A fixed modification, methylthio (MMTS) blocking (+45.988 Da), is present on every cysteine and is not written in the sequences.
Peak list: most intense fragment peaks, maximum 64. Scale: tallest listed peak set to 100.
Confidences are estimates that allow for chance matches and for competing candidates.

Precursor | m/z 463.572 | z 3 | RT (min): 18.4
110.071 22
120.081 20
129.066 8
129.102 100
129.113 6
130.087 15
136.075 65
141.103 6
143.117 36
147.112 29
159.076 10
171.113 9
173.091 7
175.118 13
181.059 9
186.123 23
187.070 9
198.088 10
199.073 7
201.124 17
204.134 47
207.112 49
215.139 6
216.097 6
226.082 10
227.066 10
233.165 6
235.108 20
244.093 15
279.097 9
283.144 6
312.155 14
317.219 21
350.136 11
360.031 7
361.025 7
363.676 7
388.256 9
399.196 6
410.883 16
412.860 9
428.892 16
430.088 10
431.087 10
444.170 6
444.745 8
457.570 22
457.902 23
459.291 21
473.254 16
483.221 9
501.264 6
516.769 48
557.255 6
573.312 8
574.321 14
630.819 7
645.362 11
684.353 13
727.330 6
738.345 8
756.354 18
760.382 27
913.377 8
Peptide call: QDISGKDADAALGK
Confidence: 0.99
Also possible: nothing close
PTMs: none
Formula: C57H97N17O23
Calculated mass: 1387.6943 Da
Bonds covered: 13 of 13
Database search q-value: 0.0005
Observed mass: 1387.694 Da
Interpreted peaks: 147.112 -> y1; 204.134 -> y2; 317.219 -> y3; 388.256 -> y4; 459.291 -> y5; 574.321 -> y6; 645.362 -> y7; 760.382 -> y8; 444.745 -> y9++; 473.254 -> y10++; 516.769 -> y11++; 573.312 -> y12++; 630.819 -> y13++; 244.093 -> b2; 129.102 -> y1-H2O; 130.087 -> y1-NH3; 186.123 -> y2-H2O; 226.082 -> b2-H2O; 227.066 -> b2-NH3; 483.221 -> b5-H2O; 727.330 -> b7-NH3; 363.676 -> b7-H2O++; 399.196 -> b8-H2O++; 913.377 -> b9-NH3; 216.097 -> a2; 457.570 -> prec-H2O+++; 457.902 -> prec-NH3+++

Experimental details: Digestion enzyme: trypsin. Spectra from Orbitrap Exploris 480, fragmentation method HCD.